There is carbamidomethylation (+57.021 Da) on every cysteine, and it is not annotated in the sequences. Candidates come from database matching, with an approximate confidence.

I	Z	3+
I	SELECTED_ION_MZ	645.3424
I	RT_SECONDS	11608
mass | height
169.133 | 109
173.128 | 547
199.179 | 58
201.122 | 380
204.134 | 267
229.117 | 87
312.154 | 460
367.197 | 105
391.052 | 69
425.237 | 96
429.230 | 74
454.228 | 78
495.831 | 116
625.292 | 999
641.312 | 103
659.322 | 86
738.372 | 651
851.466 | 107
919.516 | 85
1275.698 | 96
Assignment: SLLDTEPVDLLIGNSYGK - 99%
Modifications: none; Formula: C86H140N20O30; Monoisotopic mass: 1933.0044 Da; Bonds covered: 9 of 17; Observed mass: 1933.005 Da; Order taken from the database: S1-L2, L3-D4, T5-E6, P7-L10, G13-N14, G17-K18
Assigned peaks: y2 +GK 204.134, y3 +Y 367.197, y4 +S 454.228, y6 +GN 625.292, y7 +I 738.372, y8 +L 851.466, y12 1275.698, b2 +SL 201.122, b4 +LD 429.230, b6 +TE 659.322, b6-H2O 641.312, a2 173.128, int(LD) 229.117, int(PVD) 312.154, int(PVDL) 425.237

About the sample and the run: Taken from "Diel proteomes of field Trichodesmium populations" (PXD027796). Experimental condition: organism: Trichodesmium; material: colonies of mixed morphology; setting: open ocean surface, subtropical Atlantic; extract: SDS protein extract, tryptic digest. Digestion enzyme: trypsin. Which instrument? Q Exactive HF.